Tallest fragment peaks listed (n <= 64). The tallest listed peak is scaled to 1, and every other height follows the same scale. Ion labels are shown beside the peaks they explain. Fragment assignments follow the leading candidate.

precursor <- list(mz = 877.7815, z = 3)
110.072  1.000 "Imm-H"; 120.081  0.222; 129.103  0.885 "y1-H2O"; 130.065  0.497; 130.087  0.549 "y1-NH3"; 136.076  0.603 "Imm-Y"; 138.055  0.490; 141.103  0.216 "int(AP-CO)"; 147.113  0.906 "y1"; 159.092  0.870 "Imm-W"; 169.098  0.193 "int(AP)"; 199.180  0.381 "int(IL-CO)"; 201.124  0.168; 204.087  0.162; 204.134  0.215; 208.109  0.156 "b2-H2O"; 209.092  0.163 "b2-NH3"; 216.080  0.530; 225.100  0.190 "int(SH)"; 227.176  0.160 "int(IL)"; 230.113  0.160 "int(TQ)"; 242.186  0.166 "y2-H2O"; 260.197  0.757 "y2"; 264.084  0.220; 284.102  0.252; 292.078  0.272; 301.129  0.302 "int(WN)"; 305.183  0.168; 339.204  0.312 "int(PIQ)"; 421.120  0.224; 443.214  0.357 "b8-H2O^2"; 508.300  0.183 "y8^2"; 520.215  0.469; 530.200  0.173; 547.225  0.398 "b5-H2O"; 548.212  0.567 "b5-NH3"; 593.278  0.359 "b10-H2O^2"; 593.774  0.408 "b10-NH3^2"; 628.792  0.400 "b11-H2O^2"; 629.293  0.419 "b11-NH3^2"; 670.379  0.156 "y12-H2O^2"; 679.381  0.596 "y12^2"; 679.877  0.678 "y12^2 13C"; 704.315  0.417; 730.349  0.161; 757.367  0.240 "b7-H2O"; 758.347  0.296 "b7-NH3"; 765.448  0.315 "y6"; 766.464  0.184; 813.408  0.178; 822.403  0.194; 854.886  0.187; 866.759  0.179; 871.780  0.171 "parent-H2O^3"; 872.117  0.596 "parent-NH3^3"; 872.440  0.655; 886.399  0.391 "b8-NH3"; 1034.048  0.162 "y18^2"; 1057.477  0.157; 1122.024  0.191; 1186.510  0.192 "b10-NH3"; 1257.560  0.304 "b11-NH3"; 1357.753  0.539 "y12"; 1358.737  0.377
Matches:
1. QPDSHPIQWNAPASSHITQYILK - good, 90%
Mods: none; Chemical formula: C119H179N33O35; Theoretical neutral mass: 2630.3241 Da; Bonds covered: 6 of 22; Observed mass: 2630.323 Da

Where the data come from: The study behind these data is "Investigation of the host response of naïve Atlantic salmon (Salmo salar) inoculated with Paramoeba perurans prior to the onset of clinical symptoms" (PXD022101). The sample was taken from Salmo salar. Naive Atlantic salmon were challenged with the amoeba Paramoeba perurans, the cause of amoebic gill disease, and gill and serum were sampled from unchallenged controls and at 2, 3, 4, 7, 9, 11 and 14 days post-inoculation (four fish per timepoint). Label-free proteomics compared each timepoint with naive controls to characterise the early host immune response. This deposit holds serum runs only. Conditions of this sample: material: blood serum. The peptides come from proteins digested with trypsin. Instrument used: Q Exactive. Fragmentation used: HCD.